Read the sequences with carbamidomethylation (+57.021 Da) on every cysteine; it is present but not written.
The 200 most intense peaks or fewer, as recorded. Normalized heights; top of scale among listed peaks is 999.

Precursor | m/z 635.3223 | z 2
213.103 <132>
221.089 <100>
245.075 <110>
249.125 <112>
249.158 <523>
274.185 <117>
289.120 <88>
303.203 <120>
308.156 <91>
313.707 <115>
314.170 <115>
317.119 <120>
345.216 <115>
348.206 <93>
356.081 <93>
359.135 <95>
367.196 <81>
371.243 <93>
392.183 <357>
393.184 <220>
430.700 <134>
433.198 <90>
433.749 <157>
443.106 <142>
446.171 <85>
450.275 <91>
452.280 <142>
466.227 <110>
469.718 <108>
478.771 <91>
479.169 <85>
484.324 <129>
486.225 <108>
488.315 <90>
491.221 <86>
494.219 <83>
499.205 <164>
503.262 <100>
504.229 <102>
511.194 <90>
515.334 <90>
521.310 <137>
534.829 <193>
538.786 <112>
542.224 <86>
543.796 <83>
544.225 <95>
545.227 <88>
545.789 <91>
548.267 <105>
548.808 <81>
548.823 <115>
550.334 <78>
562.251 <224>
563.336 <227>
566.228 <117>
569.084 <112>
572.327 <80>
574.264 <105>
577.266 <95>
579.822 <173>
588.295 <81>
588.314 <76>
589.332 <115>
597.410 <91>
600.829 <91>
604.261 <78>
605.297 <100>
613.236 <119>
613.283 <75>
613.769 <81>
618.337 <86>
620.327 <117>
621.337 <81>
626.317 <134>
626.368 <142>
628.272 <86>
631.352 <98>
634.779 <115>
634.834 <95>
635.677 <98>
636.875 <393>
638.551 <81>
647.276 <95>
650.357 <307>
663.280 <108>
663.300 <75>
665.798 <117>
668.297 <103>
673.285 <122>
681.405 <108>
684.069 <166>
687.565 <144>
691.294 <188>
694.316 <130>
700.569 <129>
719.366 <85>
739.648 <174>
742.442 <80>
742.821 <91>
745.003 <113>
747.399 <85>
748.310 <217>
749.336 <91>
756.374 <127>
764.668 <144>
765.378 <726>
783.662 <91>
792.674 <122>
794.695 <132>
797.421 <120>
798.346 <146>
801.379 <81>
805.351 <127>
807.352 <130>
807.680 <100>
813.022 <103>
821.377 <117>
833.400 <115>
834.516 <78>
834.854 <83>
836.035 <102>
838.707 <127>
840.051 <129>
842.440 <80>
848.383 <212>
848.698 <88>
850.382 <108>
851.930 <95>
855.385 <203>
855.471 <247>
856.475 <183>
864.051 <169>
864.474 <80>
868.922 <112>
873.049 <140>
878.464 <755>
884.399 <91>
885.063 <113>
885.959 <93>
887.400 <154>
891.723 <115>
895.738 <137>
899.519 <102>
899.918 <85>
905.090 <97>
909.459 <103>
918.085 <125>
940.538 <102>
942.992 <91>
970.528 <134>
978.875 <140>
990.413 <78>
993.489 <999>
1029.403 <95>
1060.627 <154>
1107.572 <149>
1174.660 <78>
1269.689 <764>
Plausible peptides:
#1 YLDLDEAFVGK (99%)
Modifications: none
Precursor mass error: +0.9 ppm
Share of listed intensity explained: 19%
Bonds covered: 7 of 10
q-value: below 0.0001
Order not shown by the fragments: Y1-L2, V9-K11
Fragment ions: {"303.20": "y3 +VGK", "450.28": "y4 +F", "521.31": "y5 +A", "650.36": "y6 +E", "765.38": "y7 +D", "878.46": "y8 +L", "993.49": "y9 +D", "392.18": "b3 +YLD", "749.34": "b6 +LDE", "249.16": "a2", "626.32": "prec-H2O++"}

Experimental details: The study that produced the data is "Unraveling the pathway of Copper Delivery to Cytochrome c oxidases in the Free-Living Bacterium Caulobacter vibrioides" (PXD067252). Origin (species): Caulobacter vibrioides NA1000. Conditions of this sample: strain: NA1000; material: whole cells. Proteolysis: trypsin. Spectra were acquired on timsTOF Pro.